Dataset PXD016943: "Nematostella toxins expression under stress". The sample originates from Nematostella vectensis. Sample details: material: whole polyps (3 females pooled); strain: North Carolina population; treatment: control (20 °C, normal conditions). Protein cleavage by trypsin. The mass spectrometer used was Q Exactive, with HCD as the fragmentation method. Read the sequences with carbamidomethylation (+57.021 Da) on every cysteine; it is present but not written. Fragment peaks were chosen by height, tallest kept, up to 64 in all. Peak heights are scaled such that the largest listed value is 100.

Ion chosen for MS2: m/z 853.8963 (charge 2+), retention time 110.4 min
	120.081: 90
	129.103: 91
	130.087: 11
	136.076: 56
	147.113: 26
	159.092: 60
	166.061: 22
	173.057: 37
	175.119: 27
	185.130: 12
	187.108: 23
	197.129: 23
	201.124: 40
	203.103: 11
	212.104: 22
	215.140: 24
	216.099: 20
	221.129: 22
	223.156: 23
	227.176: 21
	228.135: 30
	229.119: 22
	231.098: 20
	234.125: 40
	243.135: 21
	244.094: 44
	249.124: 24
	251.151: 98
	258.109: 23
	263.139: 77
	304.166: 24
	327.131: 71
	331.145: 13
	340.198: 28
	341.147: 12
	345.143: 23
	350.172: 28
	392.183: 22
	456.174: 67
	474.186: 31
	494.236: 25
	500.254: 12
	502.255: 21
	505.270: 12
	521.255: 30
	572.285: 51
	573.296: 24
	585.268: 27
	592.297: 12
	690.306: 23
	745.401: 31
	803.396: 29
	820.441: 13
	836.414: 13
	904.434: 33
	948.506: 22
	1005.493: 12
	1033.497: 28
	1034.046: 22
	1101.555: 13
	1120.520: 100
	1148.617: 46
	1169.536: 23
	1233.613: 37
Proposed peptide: [+43.0058]-EATEISETLEQEER, strong, 90%
PTMs: carbamylation on the N-terminus | Formula: C68H111N19O32 | Calculated monoisotopic mass: 1705.7643 Da | Precursor mass error: +8.1 ppm | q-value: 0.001 | Source protein: 14-3-3 domain-containing protein (NEMVEDRAFT_v1g184113, A7S0E0) | Species: Nematostella vectensis | Measured neutral mass: 1705.778 Da | Stretches of unproven order: E10-E12
Identified fragments: y1 at 175.119, y2 at 304.166, y5 at 690.306, y6 at 803.396, y7 at 904.434, y8 at 1033.497, y9 at 1120.520, y10 at 1233.613, b1 at 173.057, b2 at 244.094, b3 at 345.143, b4 at 474.186, b3-H2O at 327.131, b4-H2O at 456.174, a2 at 216.099